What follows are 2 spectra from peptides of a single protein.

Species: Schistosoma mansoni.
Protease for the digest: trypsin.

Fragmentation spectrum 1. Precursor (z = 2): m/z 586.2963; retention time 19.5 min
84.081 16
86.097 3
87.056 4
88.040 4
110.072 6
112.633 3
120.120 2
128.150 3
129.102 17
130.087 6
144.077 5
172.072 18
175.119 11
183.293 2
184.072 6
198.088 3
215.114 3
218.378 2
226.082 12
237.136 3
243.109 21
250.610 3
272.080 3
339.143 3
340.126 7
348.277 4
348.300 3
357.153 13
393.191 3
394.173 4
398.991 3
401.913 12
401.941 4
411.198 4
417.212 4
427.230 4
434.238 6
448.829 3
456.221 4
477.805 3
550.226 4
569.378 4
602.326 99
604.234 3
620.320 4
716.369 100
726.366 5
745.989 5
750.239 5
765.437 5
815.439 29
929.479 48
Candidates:
1. NGANVNPAGTTR (confidence 99%)
Assignments:
84.081 16 ?
86.097 3 ?
87.056 4 a1
88.040 4 ?
110.072 6 ?
112.633 3 ?
120.120 2 ?
128.150 3 ?
129.102 17 ?
130.087 6 ?
144.077 5 a2
172.072 18 b2
175.119 11 y1
183.293 2 ?
184.072 6 ?
198.088 3 ?
215.114 3 a3
218.378 2 ?
226.082 12 b3-NH3
237.136 3 ?
243.109 21 b3
250.610 3 ?
272.080 3 ?
339.143 3 b4-H2O
340.126 7 b4-NH3
348.277 4 ?
348.300 3 ?
357.153 13 b4
393.191 3 ?
394.173 4 ?
398.991 3 ?
401.913 12 ?
401.941 4 ?
411.198 4 ?
417.212 4 y4-NH3
427.230 4 ?
434.238 6 y4
448.829 3 ?
456.221 4 b5
477.805 3 ?
550.226 4 ?
569.378 4 ?
602.326 99 y6
604.234 3 ?
620.320 4 ?
716.369 100 y7
726.366 5 ?
745.989 5 ?
750.239 5 ?
765.437 5 ?
815.439 29 y8
929.479 48 y9

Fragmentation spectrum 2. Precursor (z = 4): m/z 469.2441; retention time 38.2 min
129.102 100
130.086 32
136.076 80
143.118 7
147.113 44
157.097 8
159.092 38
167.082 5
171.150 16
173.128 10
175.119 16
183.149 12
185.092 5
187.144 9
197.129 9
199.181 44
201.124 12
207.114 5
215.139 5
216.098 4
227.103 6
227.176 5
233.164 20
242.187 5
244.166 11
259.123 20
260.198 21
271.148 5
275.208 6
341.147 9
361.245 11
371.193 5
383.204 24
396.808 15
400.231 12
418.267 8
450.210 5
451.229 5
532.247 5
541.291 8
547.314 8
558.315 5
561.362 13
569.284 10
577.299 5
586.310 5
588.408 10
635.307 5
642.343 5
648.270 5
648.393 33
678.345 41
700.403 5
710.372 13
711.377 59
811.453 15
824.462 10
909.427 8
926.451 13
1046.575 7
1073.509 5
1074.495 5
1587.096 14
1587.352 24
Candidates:
1. KRDWPENHYSSLTLK (confidence 99%)
Assignments:
129.102 100 y1-H2O
130.086 32 y1-NH3
136.076 80 imm Y
143.118 7 ?
147.113 44 y1
157.097 8 ?
159.092 38 imm W
167.082 5 ?
171.150 16 ?
173.128 10 ?
175.119 16 ?
183.149 12 ?
185.092 5 ?
187.144 9 ?
197.129 9 ?
199.181 44 ?
201.124 12 ?
207.114 5 ?
215.139 5 ?
216.098 4 ?
227.103 6 ?
227.176 5 ?
233.164 20 ?
242.187 5 y2-H2O
244.166 11 ?
259.123 20 ?
260.198 21 y2
271.148 5 ?
275.208 6 ?
341.147 9 PEN internal
361.245 11 y3
371.193 5 ?
383.204 24 b3-NH3
396.808 15 ?
400.231 12 b3
418.267 8 ?
450.210 5 ?
451.229 5 ?
532.247 5 ?
541.291 8 ?
547.314 8 ?
558.315 5 a4
561.362 13 y5
569.284 10 b4-NH3
577.299 5 ?
586.310 5 b4
588.408 10 ?
635.307 5 ?
642.343 5 ?
648.270 5 ?
648.393 33 y6
678.345 41 ?
700.403 5 ?
710.372 13 ?
711.377 59 ?
811.453 15 y7
824.462 10 ?
909.427 8 b7-NH3
926.451 13 b7
1046.575 7 ?
1073.509 5 ?
1074.495 5 ?
1587.096 14 ?
1587.352 24 ?

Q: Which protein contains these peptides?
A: Aha1_N domain-containing protein (G4V7D8).

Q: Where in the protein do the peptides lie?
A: NGANVNPAGTTR (173-184), KRDWPENHYSSLTLK (281-295).

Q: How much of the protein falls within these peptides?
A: Together they cover 27 out of 343 residues (8%).